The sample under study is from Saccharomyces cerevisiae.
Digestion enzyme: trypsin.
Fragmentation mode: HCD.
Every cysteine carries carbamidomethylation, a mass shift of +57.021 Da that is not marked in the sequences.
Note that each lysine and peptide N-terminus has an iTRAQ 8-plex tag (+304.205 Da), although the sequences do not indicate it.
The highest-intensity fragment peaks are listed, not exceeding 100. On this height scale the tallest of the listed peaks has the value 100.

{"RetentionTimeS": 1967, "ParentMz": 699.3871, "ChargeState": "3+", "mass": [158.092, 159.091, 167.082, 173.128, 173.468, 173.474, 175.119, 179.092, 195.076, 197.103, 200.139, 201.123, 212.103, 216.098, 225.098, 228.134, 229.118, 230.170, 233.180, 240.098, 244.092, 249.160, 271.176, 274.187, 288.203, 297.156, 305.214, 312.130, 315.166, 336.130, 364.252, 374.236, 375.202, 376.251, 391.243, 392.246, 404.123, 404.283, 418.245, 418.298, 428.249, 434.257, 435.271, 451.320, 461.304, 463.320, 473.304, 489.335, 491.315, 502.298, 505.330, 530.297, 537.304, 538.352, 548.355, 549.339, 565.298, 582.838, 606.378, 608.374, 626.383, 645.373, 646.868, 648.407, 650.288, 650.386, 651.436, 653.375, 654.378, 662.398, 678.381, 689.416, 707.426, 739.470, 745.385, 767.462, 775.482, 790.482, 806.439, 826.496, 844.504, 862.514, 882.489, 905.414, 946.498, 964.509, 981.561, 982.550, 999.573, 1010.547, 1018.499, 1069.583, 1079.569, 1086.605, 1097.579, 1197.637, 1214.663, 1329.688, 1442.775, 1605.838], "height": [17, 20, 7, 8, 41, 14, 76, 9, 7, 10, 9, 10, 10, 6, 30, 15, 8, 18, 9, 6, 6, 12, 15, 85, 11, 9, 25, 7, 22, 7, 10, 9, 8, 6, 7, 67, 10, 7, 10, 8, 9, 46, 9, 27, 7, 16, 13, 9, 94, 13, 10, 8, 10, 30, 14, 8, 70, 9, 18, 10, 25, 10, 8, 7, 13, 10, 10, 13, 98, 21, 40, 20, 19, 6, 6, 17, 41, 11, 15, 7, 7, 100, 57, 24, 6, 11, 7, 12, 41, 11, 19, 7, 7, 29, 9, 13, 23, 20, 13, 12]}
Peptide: SVYIDQSHSLNLFLR, probability 99%
Modifications: only the fixed ones
Chemical formula: C88[13C]7H150N25[15N]O27
Calculated monoisotopic mass: 2095.1369 Da
Error: +1.2 ppm
Matched intensity: 58%
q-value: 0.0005
Protein's organism: Saccharomyces cerevisiae
Measured neutral mass: 2095.139 Da
Residues whose order the peaks leave open: none
Peaks accounted for: 158.092: y(1)-NH3; 173.128: internal-SL-CO; 175.119: y(1); 197.103: internal-SH-CO; 200.139: internal-LN-CO; 201.123: internal-SL; 216.098: internal-QS; 225.098: internal-SH; 228.134: internal-LN; 229.118: internal-ID; 244.092: internal-DQ; 271.176: y(2)-NH3; 288.203: y(2); 297.156: internal-SLN-H2O; 305.214: cleaved tag; 312.130: internal-SHS; 315.166: internal-SLN; 364.252: a(1); 375.202: internal-NLF; 392.246: b(1); 418.245: y(3)-NH3; 428.249: internal-SLNL; 435.271: y(3); 463.320: a(2); 473.304: b(2)-H2O; 491.315: b(2); 548.355: y(4); 626.383: a(3); 645.373: y(5)-NH3; 654.378: b(3); 662.398: y(5); 739.470: a(4); 767.462: b(4); 775.482: y(6); 844.504: y(7)-H2O; 862.514: y(7); 882.489: b(5); 981.561: y(8)-H2O; 982.550: y(8)-NH3; 999.573: y(8); 1010.547: b(6); 1069.583: y(9)-NH3; 1079.569: b(7)-H2O; 1086.605: y(9); 1097.579: b(7); 1197.637: y(10)-NH3; 1214.663: y(10); 1329.688: y(11); 1442.775: y(12); 1605.838: y(13)